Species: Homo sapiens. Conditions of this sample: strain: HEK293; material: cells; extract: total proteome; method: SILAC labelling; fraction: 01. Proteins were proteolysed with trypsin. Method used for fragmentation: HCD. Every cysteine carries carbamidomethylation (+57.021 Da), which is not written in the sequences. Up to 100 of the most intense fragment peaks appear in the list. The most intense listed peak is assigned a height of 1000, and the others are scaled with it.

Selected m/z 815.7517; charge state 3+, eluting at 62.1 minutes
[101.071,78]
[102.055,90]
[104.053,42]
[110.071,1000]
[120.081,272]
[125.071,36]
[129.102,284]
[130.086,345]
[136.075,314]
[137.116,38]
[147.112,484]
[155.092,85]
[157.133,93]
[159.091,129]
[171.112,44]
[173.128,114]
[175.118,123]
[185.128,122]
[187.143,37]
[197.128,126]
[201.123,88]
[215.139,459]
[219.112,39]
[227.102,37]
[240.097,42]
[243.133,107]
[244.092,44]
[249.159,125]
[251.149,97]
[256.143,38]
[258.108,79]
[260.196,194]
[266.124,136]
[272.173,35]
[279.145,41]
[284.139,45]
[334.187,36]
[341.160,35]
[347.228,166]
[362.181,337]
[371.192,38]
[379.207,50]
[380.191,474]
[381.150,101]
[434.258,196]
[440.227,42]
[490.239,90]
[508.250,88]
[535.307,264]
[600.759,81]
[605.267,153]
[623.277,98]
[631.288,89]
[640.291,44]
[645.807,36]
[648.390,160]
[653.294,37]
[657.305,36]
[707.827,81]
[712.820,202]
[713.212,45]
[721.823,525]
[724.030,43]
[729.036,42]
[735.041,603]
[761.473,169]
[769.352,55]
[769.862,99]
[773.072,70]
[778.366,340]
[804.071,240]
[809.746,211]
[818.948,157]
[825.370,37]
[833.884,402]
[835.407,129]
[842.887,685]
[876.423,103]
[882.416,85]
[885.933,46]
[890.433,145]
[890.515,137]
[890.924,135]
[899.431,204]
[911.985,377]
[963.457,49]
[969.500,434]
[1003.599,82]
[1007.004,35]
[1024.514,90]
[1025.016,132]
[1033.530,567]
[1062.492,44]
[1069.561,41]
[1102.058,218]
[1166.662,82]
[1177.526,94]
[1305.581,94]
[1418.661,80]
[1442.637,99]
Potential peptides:
1. EIHQDWANREYIEIITSSIK (0.99)
Formula: C109H169N29O35
Theoretical neutral mass: 2444.2336 Da
Precursor mass error: -0.1 ppm
Bond coverage: 15 of 19
Species: Homo sapiens
Order taken from the database: E1-I2, A7-E10
Assigned peaks: {"110.071": "Imm-H", "842.887": "b13^2", "735.041": "y18^3", "1033.530": "y17^2", "721.823": "b11^2", "147.112": "y1", "380.191": "b3", "215.139": "a2", "969.500": "y16^2", "833.884": "b13-H2O^2", "911.985": "y15^2", "130.086": "y1-NH3", "778.366": "b12^2", "362.181": "b3-H2O", "136.075": "Imm-Y", "129.102": "y1-H2O", "535.307": "y5", "1102.058": "y18^2", "809.746": "precursor-H2O^3", "899.431": "b14^2", "712.820": "b11-H2O^2", "434.258": "y4", "260.196": "y2", "761.473": "y7", "347.228": "y3", "648.390": "y6", "818.948": "y14^2", "605.267": "b5-H2O", "890.515": "y8", "266.124": "internal HQ", "1025.016": "y17-NH3^2", "159.091": "Imm-W", "173.128": "internal SI-CO", "243.133": "b2", "381.150": "internal HQD", "1442.637": "b11", "623.277": "b5", "251.149": "internal IH", "102.055": "a1", "490.239": "b4-H2O", "1024.514": "y17-H2O^2", "631.288": "b10-H2O^2", "508.250": "b4", "201.123": "internal SI", "1003.599": "y9", "1166.662": "y10", "101.071": "Imm-Q", "379.207": "internal IHQ", "244.092": "internal QD", "640.291": "b10^2"}